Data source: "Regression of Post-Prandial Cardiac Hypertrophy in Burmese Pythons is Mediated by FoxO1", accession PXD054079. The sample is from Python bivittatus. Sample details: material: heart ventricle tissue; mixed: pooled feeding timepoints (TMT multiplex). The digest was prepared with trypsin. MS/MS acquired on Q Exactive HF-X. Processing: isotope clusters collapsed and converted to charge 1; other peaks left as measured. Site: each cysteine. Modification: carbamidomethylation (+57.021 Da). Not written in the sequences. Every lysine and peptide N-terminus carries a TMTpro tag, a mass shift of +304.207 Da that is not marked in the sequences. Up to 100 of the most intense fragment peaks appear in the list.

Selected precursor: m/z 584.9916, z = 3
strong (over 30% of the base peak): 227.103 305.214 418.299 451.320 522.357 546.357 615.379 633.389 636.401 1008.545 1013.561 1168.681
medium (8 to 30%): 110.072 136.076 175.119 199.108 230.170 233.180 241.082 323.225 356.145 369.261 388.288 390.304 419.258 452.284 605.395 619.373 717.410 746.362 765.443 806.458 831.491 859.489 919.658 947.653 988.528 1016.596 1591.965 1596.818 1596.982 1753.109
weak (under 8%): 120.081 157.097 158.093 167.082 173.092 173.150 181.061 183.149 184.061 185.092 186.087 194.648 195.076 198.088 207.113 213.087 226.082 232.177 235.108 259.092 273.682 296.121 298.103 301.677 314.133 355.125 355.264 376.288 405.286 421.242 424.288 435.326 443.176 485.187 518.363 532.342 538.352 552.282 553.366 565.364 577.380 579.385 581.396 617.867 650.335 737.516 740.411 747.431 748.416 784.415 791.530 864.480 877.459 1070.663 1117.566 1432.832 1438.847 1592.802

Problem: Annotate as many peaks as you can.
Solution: 305.214 = whole tag | 314.133 = int(SPE) | 356.145 = int(PEE) | 390.304 = a1 | 418.299 = b1 | 443.176 = int(SPEE) | 451.320 = y1 | 485.187 = int(PEEE) | 518.363 = a2 | 522.357 = y2 | 546.357 = b2 | 552.282 = y7-NH3++ | 605.395 = a3 | 615.379 = b3-H2O | 619.373 = y3-NH3 | 633.389 = b3 | 636.401 = y3 | 747.431 = y4-H2O | 748.416 = y4-NH3 | 765.443 = y4 | 831.491 = a5 | 859.489 = b5 | 877.459 = y5-NH3 | 988.528 = b6 | 1117.566 = b7

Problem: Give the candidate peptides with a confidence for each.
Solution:
1) LQSPEEENAK [99%]

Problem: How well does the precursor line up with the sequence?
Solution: The calculated m/z equals 584.9923; accordingly, the error equals -1.2 ppm.

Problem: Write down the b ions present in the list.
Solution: b1, b2, b3, b5, b6 and b7.

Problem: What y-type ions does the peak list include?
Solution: y1, y2, y3 and y4.

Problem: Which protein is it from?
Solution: Band 4.1-like protein 3 isoform X1 (EPB41L3, A0A9F5MRV5), residues 824 to 833.